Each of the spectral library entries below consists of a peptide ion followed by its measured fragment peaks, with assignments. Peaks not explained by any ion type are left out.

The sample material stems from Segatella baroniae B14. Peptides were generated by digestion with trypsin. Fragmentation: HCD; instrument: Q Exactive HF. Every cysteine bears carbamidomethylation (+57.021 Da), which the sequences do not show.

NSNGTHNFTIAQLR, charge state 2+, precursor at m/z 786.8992
110.072 : 299 "Imm-H"
174.088 : 90 "a2"
175.119 : 334 "y1"
200.104 : 98 "internal AQ"
202.083 : 205 "b2"
252.110 : 109 "internal HN"
271.177 : 87 "y2-NH3"
288.203 : 150 "y2"
313.188 : 57 "internal IAQ"
316.126 : 59 "b3"
373.147 : 107 "b4"
410.179 : 58 "internal NGTH"
416.262 : 187 "y3"
456.184 : 90 "b5-H2O"
457.171 : 62 "b5-NH3"
487.299 : 494 "y4"
541.794 : 64 "y9-NH3++"
550.305 : 481 "y9++"
583.259 : 110 "a6"
593.242 : 111 "b6-H2O"
594.232 : 105 "b6-NH3"
600.385 : 233 "y5"
600.830 : 93 "y10++"
611.254 : 200 "b6"
620.831 : 59 "y11-NH3++"
629.341 : 202 "y11++"
677.850 : 128 "y12-NH3++"
686.361 : 294 "y12++"
701.432 : 554 "y6"
708.267 : 79 "b7-NH3"
720.872 : 63 "y13-H2O++"
721.371 : 86 "y13-NH3++"
725.296 : 152 "b7"
729.878 : 230 "y13++"
777.894 : 324 "p-H2O++"
778.388 : 999 "p-NH3++"
848.501 : 604 "y7"
872.365 : 98 "b8"
945.526 : 75 "y8-NH3"
962.544 : 947 "y8"
1099.603 : 529 "y9"
1157.538 : 87 "b11"
1200.651 : 107 "y10"
1257.673 : 168 "y11"
Estimated probability: 99%

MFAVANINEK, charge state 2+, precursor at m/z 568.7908
84.045 : 37 "Imm-E-H2O"
84.081 : 97 "Imm-K-NH3"
86.097 : 125 "Imm-L/I"
87.056 : 25 "Imm-N"
102.055 : 25 "Imm-E"
104.053 : 303 "Imm-M"
120.081 : 220 "Imm-F"
129.102 : 84 "y1-H2O"
130.086 : 64 "y1-NH3"
143.118 : 73 "internal AV-CO"
147.113 : 116 "y1"
171.113 : 51 "internal AV"
186.087 : 51 "internal AN"
191.118 : 49 "internal FA-CO"
219.112 : 73 "internal FA"
242.149 : 26 "internal AVA"
244.092 : 37 "internal NE"
251.121 : 999 "a2"
258.144 : 32 "y2-H2O"
276.155 : 37 "y2"
279.116 : 390 "b2"
285.155 : 41 "internal VAN"
299.172 : 35 "internal ANI"
318.181 : 29 "internal FAV"
350.153 : 333 "b3"
356.195 : 48 "internal AVAN"
373.171 : 71 "y3-NH3"
390.197 : 221 "y3"
486.254 : 23 "y4-NH3"
503.282 : 88 "y4"
600.298 : 27 "y5-NH3"
617.325 : 114 "y5"
671.336 : 33 "y6-NH3"
688.361 : 370 "y6"
787.430 : 195 "y7"
858.467 : 351 "y8"
1005.532 : 65 "y9"
Estimated probability: 99%

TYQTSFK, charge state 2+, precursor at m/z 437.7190
74.061 : 213 "a1"
84.045 : 216 "Imm-Q-NH3"
84.081 : 249 "Imm-K-NH3"
101.071 : 314 "Imm-Q"
120.081 : 155 "Imm-F"
129.102 : 264 "y1-H2O"
130.087 : 112 "y1-NH3"
136.076 : 556 "Imm-Y"
147.113 : 227 "y1"
237.123 : 999 "a2"
247.108 : 85 "b2-H2O"
265.119 : 78 "b2"
294.181 : 81 "y2"
363.202 : 69 "y3-H2O"
381.214 : 101 "y3"
482.261 : 157 "y4"
592.309 : 108 "y5-H2O"
593.295 : 202 "y5-NH3"
610.319 : 211 "y5"
773.386 : 46 "y6"
Estimated probability: 99%